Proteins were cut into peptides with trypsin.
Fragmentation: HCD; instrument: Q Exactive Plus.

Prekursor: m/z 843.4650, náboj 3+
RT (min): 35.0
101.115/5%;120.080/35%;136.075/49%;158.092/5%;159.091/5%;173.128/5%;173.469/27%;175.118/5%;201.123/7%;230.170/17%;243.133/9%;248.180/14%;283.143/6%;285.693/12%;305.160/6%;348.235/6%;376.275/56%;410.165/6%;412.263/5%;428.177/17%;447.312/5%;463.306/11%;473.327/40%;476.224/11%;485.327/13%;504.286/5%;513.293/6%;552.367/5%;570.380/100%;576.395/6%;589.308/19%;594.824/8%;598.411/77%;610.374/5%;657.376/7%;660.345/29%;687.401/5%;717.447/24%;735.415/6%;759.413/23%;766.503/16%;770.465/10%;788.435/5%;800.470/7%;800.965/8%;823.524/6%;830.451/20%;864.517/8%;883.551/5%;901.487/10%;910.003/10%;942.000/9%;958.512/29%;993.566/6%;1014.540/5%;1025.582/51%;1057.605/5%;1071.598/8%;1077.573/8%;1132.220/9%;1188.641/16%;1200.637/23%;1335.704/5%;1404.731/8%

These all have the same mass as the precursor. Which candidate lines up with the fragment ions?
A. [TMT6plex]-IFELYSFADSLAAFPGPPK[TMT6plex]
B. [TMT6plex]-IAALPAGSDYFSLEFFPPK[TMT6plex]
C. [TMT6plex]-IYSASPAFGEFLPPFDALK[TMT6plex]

B = [TMT6plex]-IAALPAGSDYFSLEFFPPK[TMT6plex].

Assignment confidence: 99%
Labelled peaks: {"570.380": "y(3)", "598.411": "b(4)", "376.275": "y(1)", "1025.582": "b(9)", "136.075": "Y immonium", "473.327": "y(2)", "120.080": "F immonium", "717.447": "y(4)", "230.170": "whole tag", "428.177": "internal PAGSD", "766.503": "b(6)", "1188.641": "b(10)", "485.327": "b(3)", "285.693": "y(3) 2+", "243.133": "internal LE", "864.517": "y(5)", "1404.731": "b(12)-H2O", "201.123": "internal SL", "993.566": "y(6)", "823.524": "b(7)", "1335.704": "b(11)", "173.128": "internal SL-CO", "552.367": "y(3)-H2O"}